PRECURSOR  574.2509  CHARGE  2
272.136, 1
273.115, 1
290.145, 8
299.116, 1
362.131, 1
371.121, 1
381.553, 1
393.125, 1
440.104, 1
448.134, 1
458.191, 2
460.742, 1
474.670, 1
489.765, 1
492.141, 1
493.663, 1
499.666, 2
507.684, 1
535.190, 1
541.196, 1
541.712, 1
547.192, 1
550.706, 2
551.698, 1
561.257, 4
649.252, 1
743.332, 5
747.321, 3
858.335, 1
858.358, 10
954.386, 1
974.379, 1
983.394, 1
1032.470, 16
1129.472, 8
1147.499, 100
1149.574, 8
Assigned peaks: 272.14 y2-18, 273.12 y2-17, 290.15 y2, 458.19 b4, 561.26 y5, 743.33 b7, 747.32 y7, 858.36 b8, 1032.47 y9, 1147.50 parent
Leading candidate: DERGEGVDDR (0.99)
Mods: none
Elemental formula: C43H70N16O21
Theoretical neutral mass: 1146.4901 Da
Precursor error: -2.5 ppm
Bonds covered: 6 of 9
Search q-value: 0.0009
Organism: Caulobacter vibrioides

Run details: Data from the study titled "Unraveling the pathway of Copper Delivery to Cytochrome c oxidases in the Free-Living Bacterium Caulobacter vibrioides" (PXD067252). Sample from Caulobacter vibrioides NA1000. The sample: strain: NA1000; material: whole cells. The proteins were cleaved with trypsin. Spectrometer: timsTOF Pro.